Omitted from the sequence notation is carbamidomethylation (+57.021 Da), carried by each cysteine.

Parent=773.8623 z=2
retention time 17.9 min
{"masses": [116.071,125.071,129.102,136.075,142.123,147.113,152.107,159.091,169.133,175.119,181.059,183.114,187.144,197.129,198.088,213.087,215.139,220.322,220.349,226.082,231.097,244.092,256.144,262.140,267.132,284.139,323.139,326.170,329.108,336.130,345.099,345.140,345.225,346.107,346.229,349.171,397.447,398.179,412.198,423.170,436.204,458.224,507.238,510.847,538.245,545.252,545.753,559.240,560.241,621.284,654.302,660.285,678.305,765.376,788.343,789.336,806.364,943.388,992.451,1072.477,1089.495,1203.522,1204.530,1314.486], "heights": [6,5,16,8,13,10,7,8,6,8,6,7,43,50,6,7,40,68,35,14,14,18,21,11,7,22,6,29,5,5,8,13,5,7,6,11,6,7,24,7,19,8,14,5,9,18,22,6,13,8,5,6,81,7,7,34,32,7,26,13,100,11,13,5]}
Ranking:
* LTENPWQGNASSDK (prob. 99%)
Calculated mass: 1545.7059 Da | Precursor mass error: +2.6 ppm | Bond coverage: 11 of 13 | Measured neutral mass: 1545.710 Da | Order not shown by the fragments: L1-T2, E3-N4
Fragment annotation: 129.102 is y1-18 | 147.113 is y1 | 159.091 is imm W | 187.144 is a2 | 197.129 is b2-18 | 213.087 is internal-TE-18 | 215.139 is b2 | 226.082 is internal-EN-18 | 231.097 is internal-TE | 244.092 is internal-EN | 256.144 is internal-PW-28 | 262.140 is y2 | 284.139 is internal-PW | 326.170 is b3-18 | 345.140 is internal-TEN | 349.171 is y3 | 412.198 is internal-PWQ | 436.204 is y4 | 458.224 is b4 | 507.238 is y5 | 545.252 is y10^2 | 545.753 is y10^2 13C | 621.284 is y6 | 654.302 is internal-PWQGNA | 678.305 is y7 | 789.336 is y8-17 | 806.364 is y8 | 992.451 is y9 | 1072.477 is y10-17 | 1089.495 is y10

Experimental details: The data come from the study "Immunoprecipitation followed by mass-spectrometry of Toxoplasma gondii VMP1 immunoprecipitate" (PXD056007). The sample derives from Toxoplasma gondii RH. Recorded for this sample: strain: RH TIR1; material: tachyzoites grown in human foreskin fibroblasts; genotype: VMP1 auxin-inducible degron, HA-tagged; treatment: no auxin (IAA); time: 48 h post-infection; extract: anti-HA immunoprecipitate. Proteolytic enzyme: trypsin. Instrument: Q Exactive HF; fragmentation: HCD.